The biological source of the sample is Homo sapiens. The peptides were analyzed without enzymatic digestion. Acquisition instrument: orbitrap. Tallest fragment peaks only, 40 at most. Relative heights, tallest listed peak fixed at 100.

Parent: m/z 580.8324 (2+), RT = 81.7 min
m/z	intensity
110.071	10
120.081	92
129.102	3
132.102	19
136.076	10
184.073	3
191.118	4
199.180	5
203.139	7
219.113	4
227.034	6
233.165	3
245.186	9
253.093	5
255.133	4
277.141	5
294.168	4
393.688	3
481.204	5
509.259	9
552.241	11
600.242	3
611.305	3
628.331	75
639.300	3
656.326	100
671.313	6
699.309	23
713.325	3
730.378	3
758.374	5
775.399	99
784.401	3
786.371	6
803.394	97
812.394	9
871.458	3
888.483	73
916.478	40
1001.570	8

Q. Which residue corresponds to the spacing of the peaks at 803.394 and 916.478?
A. The gap comes to 113.084. The residue that fits is leucine or isoleucine (L/I), residue mass 113.084.

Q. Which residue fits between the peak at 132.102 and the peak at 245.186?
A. That is a gap of 113.084, so it matches leucine or isoleucine (L/I) (residue mass 113.084).

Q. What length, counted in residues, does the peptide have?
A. A total of 9 residues.

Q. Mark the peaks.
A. 132.102 y1 +L; 245.186 y2 +L; 294.168 b2 +HR; 509.259 b4 +TN; 255.133 b4++; 656.326 b5 +F; 803.394 b6 +F; 916.478 b7 +L; 277.141 b2-NH3; 639.300 b5-NH3; 786.371 b6-NH3; 393.688 b6-NH3++; 628.331 a5; 775.399 a6; 888.483 a7; 110.071 imm. H; 120.081 imm. F

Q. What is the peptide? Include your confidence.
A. HRTNFFLLL
Match confidence: near certain, 99%

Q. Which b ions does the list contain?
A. b2, b4, b5, b6 and b7.

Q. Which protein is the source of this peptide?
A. Exportin-1 (XPO1, O14980), residues 844 to 852.

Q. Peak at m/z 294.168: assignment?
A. m/z 294.168 is identified as b2, representing the first 2 residues (HR), charge 1+.